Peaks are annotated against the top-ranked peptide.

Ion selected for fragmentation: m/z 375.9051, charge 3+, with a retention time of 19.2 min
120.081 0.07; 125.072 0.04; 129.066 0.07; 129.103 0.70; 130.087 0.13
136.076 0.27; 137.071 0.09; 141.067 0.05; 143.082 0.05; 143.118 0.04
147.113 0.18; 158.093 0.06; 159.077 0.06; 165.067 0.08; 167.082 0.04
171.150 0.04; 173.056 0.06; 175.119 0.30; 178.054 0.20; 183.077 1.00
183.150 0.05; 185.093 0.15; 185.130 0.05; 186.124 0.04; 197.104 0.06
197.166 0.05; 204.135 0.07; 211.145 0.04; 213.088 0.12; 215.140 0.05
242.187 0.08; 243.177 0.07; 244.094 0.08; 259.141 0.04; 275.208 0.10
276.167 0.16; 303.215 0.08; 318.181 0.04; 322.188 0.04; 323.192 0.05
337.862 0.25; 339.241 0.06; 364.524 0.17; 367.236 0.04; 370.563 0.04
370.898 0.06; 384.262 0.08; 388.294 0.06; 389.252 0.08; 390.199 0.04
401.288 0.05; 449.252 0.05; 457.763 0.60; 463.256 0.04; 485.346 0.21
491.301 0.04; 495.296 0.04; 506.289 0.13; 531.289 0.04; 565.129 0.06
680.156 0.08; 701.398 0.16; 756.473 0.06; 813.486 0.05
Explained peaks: {"147.113": "y1 +K", "275.208": "y2 +K", "388.294": "y3 +L", "485.346": "y4 +P", "243.177": "y4 2+", "813.486": "y7 +AQE", "242.187": "b2 +KI", "384.262": "b4 +AA", "129.103": "y1-H2O", "130.087": "y1-NH3", "367.236": "b4-NH3", "495.296": "b5-NH3"}
Possible identities:
1) KIAAQEPLKK [90%]
PTMs: none
Chemical formula: C51H92N14O14
Calculated monoisotopic mass: 1124.6917 Da
Share of listed intensity explained: 23%
From protein: Fatty acid photodecarboxylase, chloroplastic (FAP, A8JHB7)
Protein positions: 495-504
Protein's organism: Chlamydomonas reinhardtii
Observed mass: 1124.693 Da
Order not fixed by the main ion series: K1-I2, Q5-E6

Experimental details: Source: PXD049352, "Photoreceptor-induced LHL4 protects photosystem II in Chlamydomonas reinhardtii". The analysed material came from Chlamydomonas reinhardtii. Protease: trypsin. Run on Orbitrap Exploris 480.